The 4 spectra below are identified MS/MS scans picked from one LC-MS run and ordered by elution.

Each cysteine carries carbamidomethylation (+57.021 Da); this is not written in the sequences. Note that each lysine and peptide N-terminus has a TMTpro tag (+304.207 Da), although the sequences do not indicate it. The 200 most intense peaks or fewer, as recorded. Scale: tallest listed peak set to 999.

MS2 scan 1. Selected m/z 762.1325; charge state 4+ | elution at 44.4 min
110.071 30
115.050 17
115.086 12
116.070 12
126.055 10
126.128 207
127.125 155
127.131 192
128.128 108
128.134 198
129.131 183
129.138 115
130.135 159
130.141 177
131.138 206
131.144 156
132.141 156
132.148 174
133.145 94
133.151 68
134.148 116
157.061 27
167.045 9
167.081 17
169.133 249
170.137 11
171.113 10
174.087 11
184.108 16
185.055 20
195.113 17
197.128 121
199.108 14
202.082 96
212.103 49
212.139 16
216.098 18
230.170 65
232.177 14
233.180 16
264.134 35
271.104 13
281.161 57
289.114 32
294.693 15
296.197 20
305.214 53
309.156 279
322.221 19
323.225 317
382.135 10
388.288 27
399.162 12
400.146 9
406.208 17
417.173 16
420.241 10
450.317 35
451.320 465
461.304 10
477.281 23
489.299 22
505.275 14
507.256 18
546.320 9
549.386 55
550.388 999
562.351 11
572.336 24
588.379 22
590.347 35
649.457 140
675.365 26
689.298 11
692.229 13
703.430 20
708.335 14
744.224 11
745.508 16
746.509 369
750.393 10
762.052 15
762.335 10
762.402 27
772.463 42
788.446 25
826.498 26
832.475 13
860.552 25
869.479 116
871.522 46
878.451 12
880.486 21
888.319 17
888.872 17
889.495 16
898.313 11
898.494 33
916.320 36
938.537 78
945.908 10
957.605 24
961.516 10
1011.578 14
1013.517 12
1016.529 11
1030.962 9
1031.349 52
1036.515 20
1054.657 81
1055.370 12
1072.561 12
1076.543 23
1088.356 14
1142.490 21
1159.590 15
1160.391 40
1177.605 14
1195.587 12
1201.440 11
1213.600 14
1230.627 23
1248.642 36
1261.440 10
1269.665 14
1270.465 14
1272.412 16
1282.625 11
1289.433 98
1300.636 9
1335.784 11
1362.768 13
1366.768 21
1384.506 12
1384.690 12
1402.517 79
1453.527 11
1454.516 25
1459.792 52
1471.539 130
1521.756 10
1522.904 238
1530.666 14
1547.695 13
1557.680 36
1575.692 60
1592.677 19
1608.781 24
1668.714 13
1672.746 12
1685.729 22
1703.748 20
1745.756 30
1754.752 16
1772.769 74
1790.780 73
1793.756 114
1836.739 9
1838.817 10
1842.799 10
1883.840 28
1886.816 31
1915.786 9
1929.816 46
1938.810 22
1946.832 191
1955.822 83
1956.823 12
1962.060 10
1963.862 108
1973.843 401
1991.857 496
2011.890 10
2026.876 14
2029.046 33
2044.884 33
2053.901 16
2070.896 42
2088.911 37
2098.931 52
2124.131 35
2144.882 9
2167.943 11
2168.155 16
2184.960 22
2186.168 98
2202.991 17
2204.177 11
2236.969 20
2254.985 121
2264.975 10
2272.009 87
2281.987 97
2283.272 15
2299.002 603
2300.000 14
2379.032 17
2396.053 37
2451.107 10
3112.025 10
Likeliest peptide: SNSQCDSHDEEISPTPPNPVVK
Confidence: highly likely, 90%
Lower-ranked matches: none found
Modifications: only the fixed ones
Mass error: +0.1 ppm
Explained intensity: 53%
Precursor neutral mass: 3044.501 Da
Fragment annotation: imm(H) (110.071), reporter ion (126.128), reporter ion (127.125), reporter ion (127.131), reporter ion (128.128), reporter ion (128.134), reporter ion (129.131), reporter ion (129.138), reporter ion (130.135), reporter ion (130.141), reporter ion (131.138), reporter ion (131.144), reporter ion (132.141), reporter ion (132.148), reporter ion (133.145), reporter ion (133.151), reporter ion (134.148), PVV internal (296.197), tag ion (305.214), PPN internal (309.156), HDE internal (382.135), PPNP internal (406.208), y1+ (451.320), PPNPV internal (505.275), PTPPN internal (507.256), y2+ (550.388), y3+ (649.457), y4+ (746.509), y5+ (860.552), b13-NH3++ (888.872), b14++ (945.908), y6+ (957.605), y16-H2O++ (1016.529), y7+ (1054.657), b13+ (1793.756), a15+ (1963.862), b15-H2O+ (1973.843), b15+ (1991.857), b16-H2O+ (2070.896), b16+ (2088.911), b17-H2O+ (2167.943), b18-H2O+ (2281.987), b19-H2O+ (2379.032)

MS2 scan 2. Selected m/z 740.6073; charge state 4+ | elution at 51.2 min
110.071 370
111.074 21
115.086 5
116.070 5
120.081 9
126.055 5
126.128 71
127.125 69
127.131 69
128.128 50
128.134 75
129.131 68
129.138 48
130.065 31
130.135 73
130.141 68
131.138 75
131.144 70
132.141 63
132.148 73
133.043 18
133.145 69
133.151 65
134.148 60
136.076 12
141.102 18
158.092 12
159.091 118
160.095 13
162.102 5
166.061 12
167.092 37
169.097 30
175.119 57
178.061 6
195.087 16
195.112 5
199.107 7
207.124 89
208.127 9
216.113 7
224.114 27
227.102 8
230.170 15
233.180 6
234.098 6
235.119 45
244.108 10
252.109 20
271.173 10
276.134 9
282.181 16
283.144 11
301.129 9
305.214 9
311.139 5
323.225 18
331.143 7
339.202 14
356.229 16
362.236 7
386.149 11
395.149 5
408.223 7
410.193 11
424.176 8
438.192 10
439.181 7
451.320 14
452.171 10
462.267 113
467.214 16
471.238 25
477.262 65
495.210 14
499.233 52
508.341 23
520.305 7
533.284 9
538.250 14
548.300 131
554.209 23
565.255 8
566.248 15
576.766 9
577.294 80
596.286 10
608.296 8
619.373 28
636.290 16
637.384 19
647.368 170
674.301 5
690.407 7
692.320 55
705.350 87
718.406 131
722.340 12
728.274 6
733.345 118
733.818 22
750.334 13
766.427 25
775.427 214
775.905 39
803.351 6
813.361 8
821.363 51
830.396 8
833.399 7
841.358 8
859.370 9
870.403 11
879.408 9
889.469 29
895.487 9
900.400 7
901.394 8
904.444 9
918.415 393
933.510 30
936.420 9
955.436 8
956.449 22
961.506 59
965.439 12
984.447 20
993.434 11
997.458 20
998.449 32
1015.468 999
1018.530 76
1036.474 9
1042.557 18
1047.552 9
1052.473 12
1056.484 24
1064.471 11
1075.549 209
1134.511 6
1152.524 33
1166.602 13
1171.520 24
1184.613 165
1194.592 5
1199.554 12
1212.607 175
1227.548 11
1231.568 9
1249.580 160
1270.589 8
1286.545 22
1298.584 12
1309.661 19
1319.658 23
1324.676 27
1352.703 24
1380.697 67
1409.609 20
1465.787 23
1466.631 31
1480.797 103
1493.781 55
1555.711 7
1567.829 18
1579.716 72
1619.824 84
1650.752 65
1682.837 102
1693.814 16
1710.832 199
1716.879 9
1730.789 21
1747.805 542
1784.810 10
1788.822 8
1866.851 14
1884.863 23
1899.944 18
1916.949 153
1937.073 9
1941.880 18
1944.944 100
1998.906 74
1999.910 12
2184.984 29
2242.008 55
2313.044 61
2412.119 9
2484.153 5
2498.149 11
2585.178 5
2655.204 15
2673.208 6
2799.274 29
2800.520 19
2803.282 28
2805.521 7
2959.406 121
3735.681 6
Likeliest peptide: GDAVAGWGGHPALGCPHPPEDDSSLR
Confidence: almost certain, 99%
Lower-ranked matches: none found
Modifications: only the fixed ones
Mass error: -0.1 ppm
Explained intensity: 84%
Precursor neutral mass: 2958.400 Da
Fragment annotation: imm(H) (110.071), imm(H) isotope (111.074), reporter ion (126.128), reporter ion (127.125), reporter ion (127.131), reporter ion (128.128), reporter ion (128.134), reporter ion (129.131), reporter ion (129.138), reporter ion (130.135), reporter ion (130.141), reporter ion (131.138), reporter ion (131.144), reporter ion (132.141), reporter ion (132.148), imm(C(cam)) (133.043), reporter ion (133.145), reporter ion (133.151), reporter ion (134.148), PA-CO internal (141.102), y1-NH3+ (158.092), imm(W) (159.091), imm(W) isotope (160.095), GH-CO internal (167.092), PA internal (169.097), y1+ (175.119), GH internal (195.087), PP internal (195.112), PE-CO internal (199.107), HP-CO internal (207.124), HP-CO internal isotope (208.127), GW-CO internal (216.113), PE internal (227.102), HP internal (235.119), GW internal (244.108), GGH internal (252.109), y2-NH3+ (271.173), PAL internal (282.181), GWG internal (301.129), tag ion (305.214), LGC internal (331.143), PALG internal (339.202), b1+ (362.236), CPH internal (395.149), PPED internal (439.181), GCPH internal (452.171), y4+ (462.267), b2+ (477.262), y9-H2O++ (499.233), a3+ (520.305), b3+ (548.300), PPEDD internal (554.209), y10++ (576.766), y5+ (577.294), PALGCP internal (596.286), a4+ (619.373), b4+ (647.368), a5+ (690.407), y6+ (692.320), b5+ (718.406), y13++ (733.818), b6+ (775.427), b14++ (775.905), y7-H2O+ (803.351), y7+ (821.363), y8-H2O+ (900.400), y8-NH3+ (901.394), b16++ (904.444), y8+ (918.415), a7+ (933.510), b7+ (961.506), y9-H2O+ (997.458), y9-NH3+ (998.449), y9+ (1015.468), b8+ (1018.530), a9+ (1047.552), b9+ (1075.549), y10-H2O+ (1134.511), y10+ (1152.524), a10+ (1184.613), b10-H2O+ (1194.592), b10+ (1212.607), y11-H2O+ (1231.568), y11+ (1249.580), b11+ (1309.661), a12+ (1352.703), b12+ (1380.697), y12+ (1409.609), a13+ (1465.787), y13+ (1466.631), b13+ (1493.781), y14+ (1579.716), y15+ (1650.752), a15+ (1682.837), b15+ (1710.832), y16-NH3+ (1730.789), y16+ (1747.805), y17-H2O+ (1866.851), y17+ (1884.863), a17+ (1916.949), y18+ (1941.880), b17+ (1944.944), y19+ (1998.906), y19+ isotope (1999.910), y20+ (2184.984), y21+ (2242.008), y22+ (2313.044), y23+ (2412.119), b22+ (2498.149), b23+ (2585.178), precursor+ (2959.406)

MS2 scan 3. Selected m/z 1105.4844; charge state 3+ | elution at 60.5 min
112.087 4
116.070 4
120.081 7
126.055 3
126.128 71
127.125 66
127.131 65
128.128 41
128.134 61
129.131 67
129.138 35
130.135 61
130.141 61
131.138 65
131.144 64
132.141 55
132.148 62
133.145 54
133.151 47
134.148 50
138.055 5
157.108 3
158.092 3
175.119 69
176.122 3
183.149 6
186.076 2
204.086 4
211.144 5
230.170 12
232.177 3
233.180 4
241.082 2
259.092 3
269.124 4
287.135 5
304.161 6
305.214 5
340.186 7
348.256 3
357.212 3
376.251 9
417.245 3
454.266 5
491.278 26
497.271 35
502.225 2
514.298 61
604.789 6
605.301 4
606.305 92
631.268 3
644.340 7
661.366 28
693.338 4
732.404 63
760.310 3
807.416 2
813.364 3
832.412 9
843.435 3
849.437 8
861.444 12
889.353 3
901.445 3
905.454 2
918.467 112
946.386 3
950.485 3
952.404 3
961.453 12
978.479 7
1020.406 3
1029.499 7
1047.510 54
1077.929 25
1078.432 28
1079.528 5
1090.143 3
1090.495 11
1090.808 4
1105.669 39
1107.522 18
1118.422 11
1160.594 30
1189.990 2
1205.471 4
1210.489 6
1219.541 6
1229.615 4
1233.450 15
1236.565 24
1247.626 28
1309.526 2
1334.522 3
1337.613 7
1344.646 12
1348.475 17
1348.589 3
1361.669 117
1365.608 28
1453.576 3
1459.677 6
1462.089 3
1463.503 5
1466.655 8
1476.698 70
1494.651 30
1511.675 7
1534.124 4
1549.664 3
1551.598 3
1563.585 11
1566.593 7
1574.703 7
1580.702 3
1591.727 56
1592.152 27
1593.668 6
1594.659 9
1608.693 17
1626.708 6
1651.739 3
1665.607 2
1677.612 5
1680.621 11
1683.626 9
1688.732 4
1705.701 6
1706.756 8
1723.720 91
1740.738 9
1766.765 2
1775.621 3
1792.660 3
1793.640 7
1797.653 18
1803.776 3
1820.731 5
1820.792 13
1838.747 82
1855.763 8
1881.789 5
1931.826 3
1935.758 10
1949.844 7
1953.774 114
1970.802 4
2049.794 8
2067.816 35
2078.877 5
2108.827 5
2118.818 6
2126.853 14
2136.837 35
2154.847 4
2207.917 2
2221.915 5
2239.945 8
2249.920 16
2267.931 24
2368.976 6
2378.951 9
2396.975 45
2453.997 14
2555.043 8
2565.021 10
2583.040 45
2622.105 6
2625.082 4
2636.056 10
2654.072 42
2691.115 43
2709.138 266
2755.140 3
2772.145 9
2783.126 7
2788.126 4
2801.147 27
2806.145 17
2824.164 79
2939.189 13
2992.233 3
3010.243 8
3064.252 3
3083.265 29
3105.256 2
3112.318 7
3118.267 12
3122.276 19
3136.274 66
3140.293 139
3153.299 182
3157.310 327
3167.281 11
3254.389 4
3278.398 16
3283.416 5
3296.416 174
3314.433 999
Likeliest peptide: ADDSREEEEENDDDNSLEGEAFPLER
Confidence: almost certain, 99%
Lower-ranked matches: none found
Modifications: only the fixed ones
Mass error: +0.3 ppm
Explained intensity: 75%
Precursor neutral mass: 3313.431 Da
Fragment annotation: imm(R-NH3) (112.087), imm(F) (120.081), reporter ion (126.128), reporter ion (127.125), reporter ion (127.131), reporter ion (128.128), reporter ion (128.134), reporter ion (129.131), reporter ion (129.138), reporter ion (130.135), reporter ion (130.141), reporter ion (131.138), reporter ion (131.144), reporter ion (132.141), reporter ion (132.148), reporter ion (133.145), reporter ion (133.151), reporter ion (134.148), y1-H2O+ (157.108), y1-NH3+ (158.092), y1+ (175.119), y1+ isotope (176.122), PL-CO internal (183.149), PL internal (211.144), EE-H2O internal (241.082), EE internal (259.092), y2-NH3+ (287.135), y2+ (304.161), tag ion (305.214), PLE internal (340.186), a1+ (348.256), b1+ (376.251), y3+ (417.245), b2+ (491.278), y4-NH3+ (497.271), SREE internal (502.225), y4+ (514.298), b3+ (606.305), y5-NH3+ (644.340), y5+ (661.366), b4+ (693.338), y6+ (732.404), b5-NH3+ (832.412), y7-H2O+ (843.435), b5+ (849.437), y7+ (861.444), y8-NH3+ (901.445), y8+ (918.467), a6+ (950.485), b6-NH3+ (961.453), b6+ (978.479), y9-H2O+ (1029.499), y9+ (1047.510), b16++ (1077.929), b16++ isotope (1078.432), a7+ (1079.528), b7-NH3+ (1090.495), b7+ (1107.522), y10+ (1160.594), b18-H2O++ (1189.990), b8-NH3+ (1219.541), y11-H2O+ (1229.615), b8+ (1236.565), y11+ (1247.626), a9+ (1337.613), y12-NH3+ (1344.646), b9-NH3+ (1348.589), y12+ (1361.669), b9+ (1365.608), y13-NH3+ (1459.677), a10+ (1466.655), y13+ (1476.698), b10+ (1494.651), y14-NH3+ (1574.703), a11+ (1580.702), y14+ (1591.727), b11+ (1608.693), y15-H2O+ (1688.732), b12-H2O+ (1705.701), y15+ (1706.756), b12+ (1723.720), y16-NH3+ (1803.776), b13-H2O+ (1820.731), y16+ (1820.792), b13+ (1838.747), y17-H2O+ (1931.826), b14-H2O+ (1935.758), y17+ (1949.844), b14+ (1953.774), b15-H2O+ (2049.794), b15+ (2067.816), y18+ (2078.877), a16+ (2126.853), b16-H2O+ (2136.837), b16+ (2154.847), y19+ (2207.917), a17+ (2239.945), b17-H2O+ (2249.920), b17+ (2267.931), a18+ (2368.976), b18-H2O+ (2378.951), b18+ (2396.975), b19+ (2453.997), a20+ (2555.043), b20-H2O+ (2565.021), b20+ (2583.040), y22+ (2622.105), b21-H2O+ (2636.056), b21+ (2654.072), y23-H2O+ (2691.115), y23+ (2709.138), b22-H2O+ (2783.126), b22+ (2801.147), y24-H2O+ (2806.145), y24+ (2824.164), y25+ (2939.189), precursor+ (3314.433)

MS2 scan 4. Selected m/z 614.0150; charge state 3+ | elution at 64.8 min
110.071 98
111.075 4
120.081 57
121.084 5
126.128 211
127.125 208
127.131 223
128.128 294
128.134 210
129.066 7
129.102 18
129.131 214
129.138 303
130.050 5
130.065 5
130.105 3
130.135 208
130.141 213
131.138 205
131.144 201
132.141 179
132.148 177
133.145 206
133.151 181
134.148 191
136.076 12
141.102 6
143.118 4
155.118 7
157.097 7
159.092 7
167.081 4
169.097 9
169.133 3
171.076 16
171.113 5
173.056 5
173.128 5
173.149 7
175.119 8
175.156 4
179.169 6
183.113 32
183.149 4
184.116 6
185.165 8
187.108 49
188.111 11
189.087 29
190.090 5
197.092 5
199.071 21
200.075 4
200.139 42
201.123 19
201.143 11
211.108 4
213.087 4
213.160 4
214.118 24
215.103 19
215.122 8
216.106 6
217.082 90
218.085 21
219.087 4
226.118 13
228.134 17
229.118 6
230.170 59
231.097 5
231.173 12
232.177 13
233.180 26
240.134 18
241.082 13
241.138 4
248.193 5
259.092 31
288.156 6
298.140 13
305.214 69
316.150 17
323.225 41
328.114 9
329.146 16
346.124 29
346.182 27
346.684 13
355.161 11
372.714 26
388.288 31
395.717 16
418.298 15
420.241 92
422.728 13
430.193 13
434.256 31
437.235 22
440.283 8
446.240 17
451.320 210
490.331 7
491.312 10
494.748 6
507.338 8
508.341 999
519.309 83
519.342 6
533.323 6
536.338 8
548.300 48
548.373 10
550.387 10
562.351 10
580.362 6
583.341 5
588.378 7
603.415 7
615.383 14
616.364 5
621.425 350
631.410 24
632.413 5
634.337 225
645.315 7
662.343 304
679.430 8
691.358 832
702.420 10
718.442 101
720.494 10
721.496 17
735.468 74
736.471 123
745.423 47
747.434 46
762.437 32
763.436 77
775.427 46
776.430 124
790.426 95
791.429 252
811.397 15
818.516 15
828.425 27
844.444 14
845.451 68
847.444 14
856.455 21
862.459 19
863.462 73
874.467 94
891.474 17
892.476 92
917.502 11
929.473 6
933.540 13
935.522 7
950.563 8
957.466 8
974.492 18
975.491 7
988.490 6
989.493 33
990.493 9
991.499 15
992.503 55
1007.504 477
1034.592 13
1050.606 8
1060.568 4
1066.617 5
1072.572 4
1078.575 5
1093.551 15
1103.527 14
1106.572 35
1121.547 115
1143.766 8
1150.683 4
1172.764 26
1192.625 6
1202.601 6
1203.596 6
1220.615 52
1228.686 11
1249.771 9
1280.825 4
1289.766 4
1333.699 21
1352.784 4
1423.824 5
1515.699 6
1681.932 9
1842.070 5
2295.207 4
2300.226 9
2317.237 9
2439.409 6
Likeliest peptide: DVDGVTDVNLGK
Confidence: almost certain, 99%
Lower-ranked matches: none found
Modifications: only the fixed ones
Mass error: -0.2 ppm
Explained intensity: 66%
Precursor neutral mass: 1839.023 Da
Fragment annotation: reporter ion (126.128), reporter ion (127.125), reporter ion (127.131), reporter ion (128.128), reporter ion (128.134), GV-CO internal (129.102), reporter ion (129.131), reporter ion (129.138), reporter ion (130.135), reporter ion (130.141), reporter ion (131.138), reporter ion (131.144), reporter ion (132.141), reporter ion (132.148), reporter ion (133.145), reporter ion (133.151), reporter ion (134.148), LG-CO internal (143.118), GV internal (157.097), LG internal (171.113), DG internal (173.056), VT-CO internal (173.128), VT-H2O internal (183.113), VT-H2O internal isotope (184.116), VD-CO internal (187.108), VD-CO internal isotope (188.111), TD-CO internal (189.087), TD-CO internal isotope (190.090), TD-H2O internal (199.071), TD-H2O internal isotope (200.075), NL-CO internal (200.139), VT internal (201.123), NL-CO internal isotope (201.143), VN internal (214.118), VD internal (215.103), VN internal isotope (215.122), VD internal isotope (216.106), TD internal (217.082), TD internal isotope (218.085), TD internal 2nd isotope (219.087), NL internal (228.134), VTD-H2O internal (298.140), tag ion (305.214), VTD internal (316.150), DVN internal (329.146), b1+ (420.241), TDVN internal (430.193), y1+ (451.320), y2-H2O+ (490.331), a2+ (491.312), y2+ (508.341), b2+ (519.309), y3-H2O+ (603.415), y3+ (621.425), b3+ (634.337), b4+ (691.358), y4-NH3+ (718.442), y4+ (735.468), a5+ (762.437), b5+ (790.426), b6+ (891.474), b7-H2O+ (988.490), y7+ (1050.606)
Another precursor seems to contribute: ENNLSEEVLGK, 3+, precursor 614.01. Ions: b2+ (548.300), b3+ (662.343), y4+ (720.494), b4+ (775.427), b5+ (862.459), b6+ (991.499)

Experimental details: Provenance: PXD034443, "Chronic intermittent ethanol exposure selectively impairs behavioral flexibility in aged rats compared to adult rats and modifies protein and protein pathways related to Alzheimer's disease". This sample is of Rattus norvegicus origin. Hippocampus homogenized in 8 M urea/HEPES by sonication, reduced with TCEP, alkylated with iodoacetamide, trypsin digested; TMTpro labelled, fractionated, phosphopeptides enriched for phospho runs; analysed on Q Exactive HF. Experimental condition: material: hippocampus; time: young adult (8 weeks old at start); tmt mix: ethanol gavage and water gavage rats; fraction: 18. The digest was prepared with trypsin. MS used: Q Exactive HF.